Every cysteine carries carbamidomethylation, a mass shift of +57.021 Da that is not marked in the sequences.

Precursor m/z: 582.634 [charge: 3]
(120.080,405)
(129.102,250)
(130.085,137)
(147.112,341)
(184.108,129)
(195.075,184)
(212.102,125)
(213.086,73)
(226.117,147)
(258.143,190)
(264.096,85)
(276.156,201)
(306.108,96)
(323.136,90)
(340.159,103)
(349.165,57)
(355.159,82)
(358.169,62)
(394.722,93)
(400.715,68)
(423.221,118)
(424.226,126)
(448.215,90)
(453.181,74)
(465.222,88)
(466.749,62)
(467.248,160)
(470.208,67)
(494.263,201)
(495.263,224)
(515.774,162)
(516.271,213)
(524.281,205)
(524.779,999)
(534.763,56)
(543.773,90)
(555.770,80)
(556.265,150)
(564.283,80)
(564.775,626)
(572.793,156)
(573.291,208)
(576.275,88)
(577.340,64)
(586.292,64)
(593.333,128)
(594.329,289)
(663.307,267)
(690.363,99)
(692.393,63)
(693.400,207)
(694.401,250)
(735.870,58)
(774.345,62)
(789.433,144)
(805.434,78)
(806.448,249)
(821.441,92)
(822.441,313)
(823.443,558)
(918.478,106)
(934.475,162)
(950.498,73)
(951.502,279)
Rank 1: REDGKEIEVSVLDEK, probable
Theoretical neutral mass: 1744.8843 Da
Share of listed intensity explained: 16%
From protein: F-box domain-containing protein (pes-2.1, G5ECQ5)
Species: Caenorhabditis elegans
Neutral mass: 1744.880 Da
Order taken from the database: R1-K5, S10-D13
Peak annotations:
(120.080,405) (unassigned)
(129.102,250) (y_1-H2O)
(130.085,137) (y_1-NH3)
(147.112,341) (y_1)
(184.108,129) (unassigned)
(195.075,184) (unassigned)
(212.102,125) (unassigned)
(213.086,73) (unassigned)
(226.117,147) (unassigned)
(258.143,190) (y_2-H2O)
(264.096,85) (unassigned)
(276.156,201) (y_2)
(306.108,96) (unassigned)
(323.136,90) (unassigned)
(340.159,103) (unassigned)
(349.165,57) (b_6-H2O(2+))
(355.159,82) (unassigned)
(358.169,62) (b_6(2+))
(394.722,93) (unassigned)
(400.715,68) (unassigned)
(423.221,118) (unassigned)
(424.226,126) (unassigned)
(448.215,90) (unassigned)
(453.181,74) (unassigned)
(465.222,88) (unassigned)
(466.749,62) (unassigned)
(467.248,160) (unassigned)
(470.208,67) (unassigned)
(494.263,201) (unassigned)
(495.263,224) (unassigned)
(515.774,162) (unassigned)
(516.271,213) (unassigned)
(524.281,205) (unassigned)
(524.779,999) (unassigned)
(534.763,56) (unassigned)
(543.773,90) (unassigned)
(555.770,80) (unassigned)
(556.265,150) (unassigned)
(564.283,80) (unassigned)
(564.775,626) (unassigned)
(572.793,156) (unassigned)
(573.291,208) (unassigned)
(576.275,88) (unassigned)
(577.340,64) (unassigned)
(586.292,64) (b_5)
(593.333,128) (unassigned)
(594.329,289) (unassigned)
(663.307,267) (unassigned)
(690.363,99) (y_6)
(692.393,63) (unassigned)
(693.400,207) (unassigned)
(694.401,250) (unassigned)
(735.870,58) (b_13(2+))
(774.345,62) (unassigned)
(789.433,144) (y_7)
(805.434,78) (unassigned)
(806.448,249) (unassigned)
(821.441,92) (unassigned)
(822.441,313) (unassigned)
(823.443,558) (unassigned)
(918.478,106) (y_8)
(934.475,162) (unassigned)
(950.498,73) (unassigned)
(951.502,279) (unassigned)

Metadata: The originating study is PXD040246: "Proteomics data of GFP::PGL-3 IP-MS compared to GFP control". The sample is from Caenorhabditis elegans. Conditions of this sample: material: embryos; treatment: heat stress (26 °C); extract: GFP-Trap immunoprecipitation. The peptides come from proteins digested with trypsin. Instrument and fragmentation method: Orbitrap Exploris 480, HCD.